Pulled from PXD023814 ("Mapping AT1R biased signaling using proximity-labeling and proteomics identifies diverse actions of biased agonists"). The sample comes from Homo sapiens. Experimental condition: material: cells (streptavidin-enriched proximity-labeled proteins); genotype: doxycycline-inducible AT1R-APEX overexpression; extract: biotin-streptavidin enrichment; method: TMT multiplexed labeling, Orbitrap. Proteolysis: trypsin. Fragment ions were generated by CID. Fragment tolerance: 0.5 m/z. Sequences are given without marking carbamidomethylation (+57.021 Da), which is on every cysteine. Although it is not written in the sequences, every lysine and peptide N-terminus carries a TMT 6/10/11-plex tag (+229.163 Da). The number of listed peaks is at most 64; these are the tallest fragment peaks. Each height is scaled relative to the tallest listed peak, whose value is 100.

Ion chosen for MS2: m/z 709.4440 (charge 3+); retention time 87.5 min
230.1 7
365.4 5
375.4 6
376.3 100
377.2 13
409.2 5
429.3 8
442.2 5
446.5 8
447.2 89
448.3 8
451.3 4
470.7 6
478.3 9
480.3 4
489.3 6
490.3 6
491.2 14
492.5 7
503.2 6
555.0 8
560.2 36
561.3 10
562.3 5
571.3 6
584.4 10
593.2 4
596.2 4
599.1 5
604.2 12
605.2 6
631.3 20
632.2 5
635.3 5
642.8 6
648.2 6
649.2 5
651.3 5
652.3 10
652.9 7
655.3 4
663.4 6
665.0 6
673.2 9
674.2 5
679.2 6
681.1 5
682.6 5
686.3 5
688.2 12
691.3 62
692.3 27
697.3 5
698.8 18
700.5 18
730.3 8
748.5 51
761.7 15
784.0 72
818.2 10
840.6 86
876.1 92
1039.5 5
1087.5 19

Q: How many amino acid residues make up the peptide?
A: It contains 16 residues.

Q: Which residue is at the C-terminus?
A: Lysine (K).

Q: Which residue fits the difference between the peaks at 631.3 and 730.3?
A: gap=99.0; residue=valine (V); residue mass=99.1

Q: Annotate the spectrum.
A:
- 376.3: y1
- 447.2: y2
- 560.2: y3
- 631.3: y4
- 730.3: y5
- 1039.5: y8
- 442.2: b2
- 1087.5: b8
- 698.8: b11^2
- 748.5: b12^2
- 784.0: b13^2
- 840.6: b14^2
- 876.1: b15^2
- 377.2: y1+i
- 448.3: y2+i
- 561.3: y3+i
- 632.2: y4+i

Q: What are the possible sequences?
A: {"LVPACIGFPVLVALAK": "99%"}

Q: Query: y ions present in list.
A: y1, y2, y3, y4, y5 and y8.